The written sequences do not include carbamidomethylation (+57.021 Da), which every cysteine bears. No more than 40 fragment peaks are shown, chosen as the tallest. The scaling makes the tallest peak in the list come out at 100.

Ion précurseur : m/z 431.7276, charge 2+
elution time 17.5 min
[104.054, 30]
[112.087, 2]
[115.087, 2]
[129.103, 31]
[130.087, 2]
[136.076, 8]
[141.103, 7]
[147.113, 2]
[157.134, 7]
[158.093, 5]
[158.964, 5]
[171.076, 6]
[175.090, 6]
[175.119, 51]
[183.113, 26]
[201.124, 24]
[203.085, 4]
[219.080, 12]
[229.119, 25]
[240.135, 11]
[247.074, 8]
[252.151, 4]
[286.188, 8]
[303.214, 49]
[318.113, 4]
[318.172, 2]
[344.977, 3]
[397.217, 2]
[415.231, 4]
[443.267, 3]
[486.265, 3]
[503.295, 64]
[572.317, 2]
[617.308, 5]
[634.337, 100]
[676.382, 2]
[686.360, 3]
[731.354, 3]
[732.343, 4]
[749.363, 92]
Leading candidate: LDMAEKR
Match confidence: near certain, 99%
Alternatives: nothing close
Error: +3.3 ppm
Residues the ladder does not order: A4-E5
Fragment annotation: y1 175.12, y2 303.21, y4 503.30, y4²⁺ 252.15, y5 634.34, y6 749.36, b2 229.12, y1-NH3 158.09, y2-NH3 286.19, y3-NH3 415.23, y4-NH3 486.27, y5-NH3 617.31, y6-H2O 731.35, y6-NH3 732.34, a2 201.12, internal MA-CO 175.09, internal MA 203.09, internal DM-CO 219.08, internal DM 247.07, internal DMA 318.11, immonium M 104.05, immonium R-NH3 112.09

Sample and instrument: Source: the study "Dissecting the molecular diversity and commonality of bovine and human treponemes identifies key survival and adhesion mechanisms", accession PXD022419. Recorded for this sample: material: cell pellet. The proteins had been digested by trypsin. Acquisition instrument: Q Exactive.